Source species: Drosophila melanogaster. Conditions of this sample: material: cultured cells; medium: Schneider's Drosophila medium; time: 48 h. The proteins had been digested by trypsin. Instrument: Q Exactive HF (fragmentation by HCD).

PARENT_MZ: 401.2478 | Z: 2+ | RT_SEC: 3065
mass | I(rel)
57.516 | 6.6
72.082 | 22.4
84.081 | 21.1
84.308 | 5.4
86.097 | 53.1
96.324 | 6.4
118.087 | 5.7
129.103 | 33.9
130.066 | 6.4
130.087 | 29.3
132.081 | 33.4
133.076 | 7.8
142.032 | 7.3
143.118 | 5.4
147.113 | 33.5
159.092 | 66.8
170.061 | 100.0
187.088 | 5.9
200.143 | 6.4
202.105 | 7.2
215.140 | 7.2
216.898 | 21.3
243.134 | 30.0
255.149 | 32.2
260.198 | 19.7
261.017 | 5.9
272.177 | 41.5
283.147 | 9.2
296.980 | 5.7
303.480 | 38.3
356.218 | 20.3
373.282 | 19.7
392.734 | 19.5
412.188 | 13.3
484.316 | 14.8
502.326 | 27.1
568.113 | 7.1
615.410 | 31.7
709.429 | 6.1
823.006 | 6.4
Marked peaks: y1 (147.11), y2 (260.20), y3 (373.28), y5 (615.41), y1-H2O (129.10), y1-NH3 (130.09), b4-NH3 (412.19), p-NH3++ (392.73), immonium K-NH3 (84.08), immonium L/I (86.10)
Potential peptides:
* EGKNLLK - toss-up